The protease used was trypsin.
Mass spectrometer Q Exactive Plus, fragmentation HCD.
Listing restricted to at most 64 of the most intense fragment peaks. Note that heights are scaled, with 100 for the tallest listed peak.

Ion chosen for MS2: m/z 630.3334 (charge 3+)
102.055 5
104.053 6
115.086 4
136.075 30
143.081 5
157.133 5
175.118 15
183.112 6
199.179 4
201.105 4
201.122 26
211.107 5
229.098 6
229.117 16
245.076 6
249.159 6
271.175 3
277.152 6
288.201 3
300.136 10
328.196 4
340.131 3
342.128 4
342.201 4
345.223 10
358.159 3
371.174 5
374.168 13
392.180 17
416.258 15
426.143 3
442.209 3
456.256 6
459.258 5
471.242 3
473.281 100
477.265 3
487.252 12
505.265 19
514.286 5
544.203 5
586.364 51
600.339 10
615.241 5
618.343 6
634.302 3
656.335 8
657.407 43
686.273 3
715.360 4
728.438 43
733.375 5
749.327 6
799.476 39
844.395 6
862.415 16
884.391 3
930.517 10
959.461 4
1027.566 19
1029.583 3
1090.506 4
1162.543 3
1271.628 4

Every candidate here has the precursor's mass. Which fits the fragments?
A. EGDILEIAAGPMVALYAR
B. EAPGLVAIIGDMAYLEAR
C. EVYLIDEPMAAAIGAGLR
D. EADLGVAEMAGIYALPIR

It is C, EVYLIDEPMAAAIGAGLR. Matches among the b and y ions: 1 for A, 1 for B, 21 for C and 3 for D.

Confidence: almost certain, 99%
Peak labels: y5 = 473.281, y6 = 586.364, y7 = 657.407, y8 = 728.438, y9 = 799.476, immonium Y = 136.075, a2 = 201.122, b4 = 505.265, y11 = 1027.566, b3 = 392.180, b7 = 862.415, b2 = 229.117, y4 = 416.258, y1 = 175.118, b3-H2O = 374.168, b4-H2O = 487.252, b5-H2O = 600.339, y10 = 930.517, y3 = 345.223, int. PMA = 300.136, immonium M = 104.053, int. PM = 229.098, int. DE = 245.076, b5 = 618.343, int. YL = 277.152, int. YL-CO = 249.159, y5-NH3 = 456.256, a1 = 102.055, b6 = 733.375, y11²⁺ = 514.286, b2-H2O = 211.107, int. PMAA = 371.174, int. AA = 143.081, int. AA-CO = 115.086, int. DEP = 342.128, b9 = 1090.506, y13 = 1271.628, int. PM-CO = 201.105, b8 = 959.461, y3-NH3 = 328.196, b6-H2O = 715.360, int. LID = 342.201, y2-NH3 = 271.175, int. PMAAA = 442.209, int. IDE = 358.159, int. LIDE = 471.242, a4 = 477.265, y2 = 288.201